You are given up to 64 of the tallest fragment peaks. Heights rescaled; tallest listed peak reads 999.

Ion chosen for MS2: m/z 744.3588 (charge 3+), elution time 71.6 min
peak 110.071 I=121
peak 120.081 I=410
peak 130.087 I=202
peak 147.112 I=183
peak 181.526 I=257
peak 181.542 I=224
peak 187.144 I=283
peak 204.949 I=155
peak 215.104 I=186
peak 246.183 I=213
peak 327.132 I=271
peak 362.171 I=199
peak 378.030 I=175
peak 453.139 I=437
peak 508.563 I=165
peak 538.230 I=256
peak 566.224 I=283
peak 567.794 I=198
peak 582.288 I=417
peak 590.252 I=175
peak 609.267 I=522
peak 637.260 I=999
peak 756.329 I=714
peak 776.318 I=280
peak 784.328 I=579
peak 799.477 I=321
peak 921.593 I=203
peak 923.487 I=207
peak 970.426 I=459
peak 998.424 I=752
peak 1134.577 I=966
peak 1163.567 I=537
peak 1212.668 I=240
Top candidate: [Formyl]-DHGDLAFVDVPNDSSFQIVK
Reliability: 0.40
Precursor neutral mass: 2230.055 Da
Identified fragments: 110.071 Imm-H; 120.081 Imm-F; 130.087 y1-NH3; 147.112 y1; 215.104 int VD; 246.183 y2; 327.132 int PND; 362.171 int FVD; 453.139 b4; 538.230 a5; 566.224 b5; 567.794 y10^2; 609.267 a6; 637.260 b6; 756.329 a7; 784.328 b7; 923.487 y8; 970.426 a9; 998.424 b9; 1134.577 y10

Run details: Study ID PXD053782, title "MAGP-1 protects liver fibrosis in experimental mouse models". The sample was sourced from Mus musculus. The enzyme used for digestion was trypsin. Spectra were recorded on LTQ Orbitrap Elite using HCD fragmentation.